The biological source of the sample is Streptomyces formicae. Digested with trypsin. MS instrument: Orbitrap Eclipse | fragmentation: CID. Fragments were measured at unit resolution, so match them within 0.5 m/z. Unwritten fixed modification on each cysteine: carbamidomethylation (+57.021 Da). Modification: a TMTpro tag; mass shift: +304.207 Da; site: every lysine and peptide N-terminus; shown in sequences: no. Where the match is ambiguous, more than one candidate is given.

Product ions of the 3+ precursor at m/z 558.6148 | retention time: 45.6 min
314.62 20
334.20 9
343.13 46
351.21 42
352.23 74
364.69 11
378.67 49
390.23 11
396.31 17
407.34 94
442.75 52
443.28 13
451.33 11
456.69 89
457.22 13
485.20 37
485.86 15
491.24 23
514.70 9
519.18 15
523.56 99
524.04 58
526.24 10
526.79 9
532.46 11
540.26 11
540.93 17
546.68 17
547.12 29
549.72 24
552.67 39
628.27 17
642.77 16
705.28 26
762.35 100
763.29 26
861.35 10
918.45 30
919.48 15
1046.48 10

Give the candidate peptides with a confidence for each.
1. ADHGAGVGWETNR - almost certain, 99%

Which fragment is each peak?
y6 762.35 | y10²⁺ 523.56 | b6²⁺ 407.34 | b7²⁺ 456.69 | b5²⁺ 378.67 | b4²⁺ 343.13 | prec-H2O³⁺ 552.67 | b8²⁺ 485.20 | y8 918.45 | y5 705.28 | y6 iso1 763.29 | b2 491.24 | b3²⁺ 314.62 | b3 628.27 | b10²⁺ 642.77 | y8 iso1 919.48 | y4 519.18 | y3 390.23 | y7 861.35 | y10 1046.48 | y10-H2O²⁺ 514.70

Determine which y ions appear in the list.
y3, y4, y5, y6, y7, y8 and y10.

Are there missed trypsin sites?
Zero.

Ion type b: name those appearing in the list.
b2, b3, b4, b5, b6, b7, b8 and b10.

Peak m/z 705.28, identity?
That peak, m/z 705.28, is y5: the last 5 residues (WETNR), charge 1+.